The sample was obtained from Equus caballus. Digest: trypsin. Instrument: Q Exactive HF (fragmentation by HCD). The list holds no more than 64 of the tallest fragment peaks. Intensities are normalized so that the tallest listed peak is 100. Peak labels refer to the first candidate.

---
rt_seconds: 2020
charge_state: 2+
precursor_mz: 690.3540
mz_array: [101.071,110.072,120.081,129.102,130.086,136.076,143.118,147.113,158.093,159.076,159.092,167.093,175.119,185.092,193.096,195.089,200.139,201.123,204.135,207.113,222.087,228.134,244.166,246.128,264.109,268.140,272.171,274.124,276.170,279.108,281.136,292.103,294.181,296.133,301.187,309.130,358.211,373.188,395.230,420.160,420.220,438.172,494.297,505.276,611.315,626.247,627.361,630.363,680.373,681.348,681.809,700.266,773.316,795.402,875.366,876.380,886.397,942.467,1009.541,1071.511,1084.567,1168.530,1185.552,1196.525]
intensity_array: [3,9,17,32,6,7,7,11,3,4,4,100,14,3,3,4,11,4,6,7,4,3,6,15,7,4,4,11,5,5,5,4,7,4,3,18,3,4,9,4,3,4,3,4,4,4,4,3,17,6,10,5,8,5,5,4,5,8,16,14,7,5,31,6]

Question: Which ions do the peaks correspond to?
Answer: y_1+ +K (147.113), y_2+ +F (294.181), y_3+ +T (395.230), y_4+ +V (494.297), y_9+ (1084.567), y_10++ +H (611.315), b_1+ +(cam)-T (159.076), b_2+ +H (296.133), b_5+ +SDQ (626.247), b_6+ +F (773.316), b_7+ +L (886.397), y_1-H2O+ (129.102), y_1-NH3+ (130.086), y_2-H2O+ (276.170), a_2+ (268.140), prec-H2O++ (681.348), imm Q (101.071), imm H (110.072), imm F (120.081)

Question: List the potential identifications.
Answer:
- (cam)-THSDQFLVTFK, 0.85

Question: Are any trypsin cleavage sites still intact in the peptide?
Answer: None were missed.